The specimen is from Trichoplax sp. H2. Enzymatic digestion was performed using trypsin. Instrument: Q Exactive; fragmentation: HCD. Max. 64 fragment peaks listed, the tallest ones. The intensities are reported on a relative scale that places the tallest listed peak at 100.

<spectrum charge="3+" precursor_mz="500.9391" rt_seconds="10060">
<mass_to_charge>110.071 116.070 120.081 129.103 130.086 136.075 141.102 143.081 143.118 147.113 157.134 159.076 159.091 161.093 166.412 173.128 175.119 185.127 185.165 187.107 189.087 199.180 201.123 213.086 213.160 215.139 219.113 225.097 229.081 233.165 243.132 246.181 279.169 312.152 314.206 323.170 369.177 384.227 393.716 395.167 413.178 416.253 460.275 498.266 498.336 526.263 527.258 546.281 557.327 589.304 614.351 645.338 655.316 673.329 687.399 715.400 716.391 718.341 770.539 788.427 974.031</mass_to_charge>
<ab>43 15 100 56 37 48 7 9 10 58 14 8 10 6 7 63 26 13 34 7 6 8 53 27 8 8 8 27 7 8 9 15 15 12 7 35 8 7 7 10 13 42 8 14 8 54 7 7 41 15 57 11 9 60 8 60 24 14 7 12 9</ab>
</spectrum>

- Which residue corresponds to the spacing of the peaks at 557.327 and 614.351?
  Delta = 57.024; match: glycine (G) (residue mass 57.021).

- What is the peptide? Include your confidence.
  STSHLFITGPDVVK, 99%

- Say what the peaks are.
  y1 at 147.11, y2 at 246.18, y3^2 at 173.13, y4 at 460.28, y5 at 557.33, y5^2 at 279.17, y6 at 614.35, y7 at 715.40, b2 at 189.09, b4 at 413.18, b5 at 526.26, b6 at 673.33, b7^2 at 393.72, y1-H2O at 129.10, y1-NH3 at 130.09, b4-H2O at 395.17, b6-H2O at 655.32, a2 at 161.09, a5 at 498.27, a6 at 645.34, int(TG) at 159.08, int(PD) at 213.09, int(IT) at 215.14, int(SH) at 225.10, int(GPDV) at 369.18, imm. H at 110.07, imm. F at 120.08

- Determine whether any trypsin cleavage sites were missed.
  There are none.

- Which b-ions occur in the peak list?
  b2, b4, b5, b6 and b7.